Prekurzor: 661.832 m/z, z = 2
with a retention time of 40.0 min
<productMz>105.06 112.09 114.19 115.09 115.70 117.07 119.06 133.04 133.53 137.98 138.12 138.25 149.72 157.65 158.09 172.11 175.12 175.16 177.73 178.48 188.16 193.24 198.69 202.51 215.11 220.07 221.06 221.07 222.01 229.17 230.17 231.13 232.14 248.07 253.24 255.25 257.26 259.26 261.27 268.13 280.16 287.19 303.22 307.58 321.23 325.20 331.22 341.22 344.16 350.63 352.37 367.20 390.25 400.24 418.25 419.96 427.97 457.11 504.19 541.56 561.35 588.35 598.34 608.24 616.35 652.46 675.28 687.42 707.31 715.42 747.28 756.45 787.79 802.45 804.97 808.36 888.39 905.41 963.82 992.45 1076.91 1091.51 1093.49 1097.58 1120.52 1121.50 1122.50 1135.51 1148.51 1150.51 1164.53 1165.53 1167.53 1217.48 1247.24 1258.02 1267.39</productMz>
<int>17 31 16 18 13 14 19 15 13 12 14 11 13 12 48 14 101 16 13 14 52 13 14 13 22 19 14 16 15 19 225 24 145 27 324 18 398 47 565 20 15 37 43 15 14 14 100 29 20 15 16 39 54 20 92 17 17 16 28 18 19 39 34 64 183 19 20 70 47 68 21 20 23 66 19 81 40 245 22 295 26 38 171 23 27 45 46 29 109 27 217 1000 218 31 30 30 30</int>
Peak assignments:
mz,ion
175.12,y1 +R
232.14,y2 +G
608.24,y5 +SC[Carbamidomethyl]E
707.31,y6 +V
808.36,y7 +T
905.41,y8 +P
992.45,y9 +S
331.22,b1 +[TMT6plex]-T
418.25,b2 +S
616.35,b4 +PT
715.42,b5 +V
802.45,b6 +S
1091.51,b8 +C[Carbamidomethyl]E
158.09,y1-NH3
215.11,y2-NH3
344.16,y3-NH3
504.19,y4-NH3
888.39,y8-NH3
400.24,b2-H2O
598.34,b4-H2O
303.22,a1
390.25,a2
588.35,a4
687.42,a5
112.09,imm R-NH3
133.04,imm C(cam)
230.17,intact tag
Peptide call: [TMT6plex]-TSPTVSC[Carbamidomethyl]EGR
Chance of being right: 0.99
Explained intensity: 34%; Protein match: Tripartite motif-containing protein 2/3 (MGAL_10B011758, A0A8B6E6E7); Position in protein: 205-214; Species: Mytilus galloprovincialis; Residues the ladder does not order: C7-E8

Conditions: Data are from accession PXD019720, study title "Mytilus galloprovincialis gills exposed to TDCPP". Sampled organism(s): Mytilus galloprovincialis. The sample: run type: fraction series; material: gills; mixed conditions: control, solvent control (acetone) and TDCPP 10 µg/L at 7 and 28 days; extract: high pH reversed-phase peptide fraction; fraction: fraction 2. The enzyme used for digestion was trypsin. Run on LTQ Orbitrap Elite.